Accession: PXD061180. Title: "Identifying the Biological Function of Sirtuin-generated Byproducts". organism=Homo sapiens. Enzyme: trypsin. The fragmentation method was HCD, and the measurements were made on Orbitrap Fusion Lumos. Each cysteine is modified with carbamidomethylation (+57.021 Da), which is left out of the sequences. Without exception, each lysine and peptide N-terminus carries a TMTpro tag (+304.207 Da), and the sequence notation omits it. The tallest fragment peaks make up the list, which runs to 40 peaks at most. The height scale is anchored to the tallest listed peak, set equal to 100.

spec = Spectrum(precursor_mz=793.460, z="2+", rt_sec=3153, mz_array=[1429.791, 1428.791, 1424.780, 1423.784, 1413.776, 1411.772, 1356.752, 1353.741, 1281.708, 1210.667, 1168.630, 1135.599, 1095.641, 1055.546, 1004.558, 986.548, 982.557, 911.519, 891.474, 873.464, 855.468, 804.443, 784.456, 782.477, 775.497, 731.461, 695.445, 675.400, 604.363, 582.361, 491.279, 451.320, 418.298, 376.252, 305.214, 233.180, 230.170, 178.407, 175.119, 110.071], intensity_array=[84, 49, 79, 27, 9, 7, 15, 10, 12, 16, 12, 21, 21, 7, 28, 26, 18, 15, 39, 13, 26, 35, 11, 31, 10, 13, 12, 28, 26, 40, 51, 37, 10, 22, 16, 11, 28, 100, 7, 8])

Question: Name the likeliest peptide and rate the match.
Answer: ADLAESIMK
Confidence: 99%

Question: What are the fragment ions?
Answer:
intact tag 305.214
b1 376.252
y1 451.320
b2 491.279
y2 582.361
b3 604.363
b4 675.400
y3 695.445
y4 782.477
precursor-H2O^2 784.456
b5 804.443
b6-H2O 873.464
b6 891.474
y5 911.519
y6 982.557
b7-H2O 986.548
b7 1004.558
y7 1095.641
b8 1135.599
y8 1210.667

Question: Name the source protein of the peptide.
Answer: L-lactate dehydrogenase A chain (LDHA, P00338), residues 257 to 265.

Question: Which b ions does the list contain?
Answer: b1, b2, b3, b4, b5, b6, b7 and b8.